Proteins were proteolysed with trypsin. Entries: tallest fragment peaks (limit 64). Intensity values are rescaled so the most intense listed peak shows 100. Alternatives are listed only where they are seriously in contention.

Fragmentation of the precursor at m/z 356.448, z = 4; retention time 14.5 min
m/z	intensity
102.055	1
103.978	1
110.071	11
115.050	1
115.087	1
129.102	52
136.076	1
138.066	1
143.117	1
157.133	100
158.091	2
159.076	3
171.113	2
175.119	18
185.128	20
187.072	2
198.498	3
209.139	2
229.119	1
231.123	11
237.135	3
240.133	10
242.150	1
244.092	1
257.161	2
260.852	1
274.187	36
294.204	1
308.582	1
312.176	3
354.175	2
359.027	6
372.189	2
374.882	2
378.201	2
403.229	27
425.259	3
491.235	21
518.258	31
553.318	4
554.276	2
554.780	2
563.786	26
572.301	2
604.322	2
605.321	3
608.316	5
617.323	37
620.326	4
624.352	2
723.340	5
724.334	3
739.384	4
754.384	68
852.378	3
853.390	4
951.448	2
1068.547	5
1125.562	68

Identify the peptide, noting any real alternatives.
LALGGEKHVDEVR
Confidence: 0.99
Also possible: n/a

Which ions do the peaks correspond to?
157.133 a2 | 754.384 y6 | 1125.562 y10 | 617.323 y5 | 274.187 y2 | 518.258 y4 | 403.229 y3 | 185.128 b2 | 175.119 y1 | 110.071 immonium H | 1068.547 y9 | 159.076 GE-CO internal | 237.135 HV internal | 158.091 y1-NH3 | 171.113 LG internal | 257.161 y2-NH3 | 372.189 GGEK internal | 187.072 GE internal | 209.139 HV-CO internal | 554.276 y10-H2O++ | 242.150 ALG internal | 115.050 GG internal | 102.055 immonium E | 143.117 LG-CO internal | 244.092 GGE internal | 229.119 EV internal

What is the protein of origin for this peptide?
Probable Xaa-Pro aminopeptidase P (SMACR_08089, A0A8S8ZKU6), residues 365 to 377.